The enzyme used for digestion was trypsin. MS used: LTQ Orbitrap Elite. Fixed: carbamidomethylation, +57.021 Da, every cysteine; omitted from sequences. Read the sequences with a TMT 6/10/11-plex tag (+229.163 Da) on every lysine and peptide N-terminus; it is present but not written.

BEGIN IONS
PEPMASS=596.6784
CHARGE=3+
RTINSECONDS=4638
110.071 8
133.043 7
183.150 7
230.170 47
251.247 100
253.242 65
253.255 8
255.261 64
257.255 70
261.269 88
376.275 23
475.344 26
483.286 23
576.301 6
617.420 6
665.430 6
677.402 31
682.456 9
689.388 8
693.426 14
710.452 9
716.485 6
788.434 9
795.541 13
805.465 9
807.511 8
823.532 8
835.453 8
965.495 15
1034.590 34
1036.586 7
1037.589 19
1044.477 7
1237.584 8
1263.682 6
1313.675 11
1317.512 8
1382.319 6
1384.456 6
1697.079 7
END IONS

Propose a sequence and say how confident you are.
RNPLICQSDVK
P(correct): 0.99

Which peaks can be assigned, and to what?
133.043 is imm. C(cam); 230.170 is intact tag; 376.275 is y1; 475.344 is y2; 483.286 is b2-NH3; 677.402 is y4; 682.456 is a4; 693.426 is b4-NH3; 710.452 is b4; 788.434 is y5-NH3; 795.541 is a5; 805.465 is y5; 823.532 is b5; 965.495 is y6; 1313.675 is b9

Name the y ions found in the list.
y1, y2, y4, y5 and y6.

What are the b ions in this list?
b4, b5 and b9.

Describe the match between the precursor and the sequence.
The expected m/z is 596.6783, making the error +0.2 ppm.

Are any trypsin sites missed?
Yes, 1: after R1.